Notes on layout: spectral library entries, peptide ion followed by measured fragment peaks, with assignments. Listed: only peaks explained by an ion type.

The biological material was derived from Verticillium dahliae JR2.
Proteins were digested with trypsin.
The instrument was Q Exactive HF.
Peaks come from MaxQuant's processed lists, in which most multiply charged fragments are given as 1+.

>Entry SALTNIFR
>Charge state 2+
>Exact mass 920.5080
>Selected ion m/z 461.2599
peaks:
- 74.061[2] = immonium T
- 86.097[100] = immonium L/I
- 87.056[3] = immonium N
- 120.081[12] = immonium F
- 131.082[54] = a2
- 159.077[30] = b2
- 175.120[17] = y1
- 187.145[12] = internal LT-CO
- 198.088[2] = internal TN-H2O
- 200.139[2] = internal NI-CO
- 215.138[7] = internal LT
- 216.098[6] = internal TN
- 228.136[2] = internal NI
- 272.159[3] = b3
- 311.170[2] = internal LTN-H2O
- 322.188[13] = y2
- 329.183[3] = internal LTN
- 373.219[2] = y6-H2O++
- 435.272[12] = y3
- 549.315[37] = y4
- 650.363[70] = y5
- 763.450[37] = y6
Match confidence: 0.99

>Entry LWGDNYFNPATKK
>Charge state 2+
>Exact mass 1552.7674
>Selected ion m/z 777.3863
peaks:
- 120.081[32] = immonium F
- 129.102[52] = y1-H2O
- 130.086[6] = y1-NH3
- 136.076[37] = immonium Y
- 147.113[22] = y1
- 159.092[37] = immonium W
- 272.177[51] = a2
- 275.206[9] = y2
- 300.171[35] = b2
- 359.137[5] = internal WGD
- 376.256[10] = y3
- 398.240[20] = internal PATK
- 544.347[64] = y5
- 569.239[6] = b5-NH3
- 658.389[9] = y6
- 805.457[31] = y7
- 968.516[19] = y8
- 1082.554[20] = y9
- 1197.588[6] = y10
- 1237.588[10] = y11-NH3
- 1254.618[100] = y11
- 1440.686[12] = y12
Match confidence: 0.90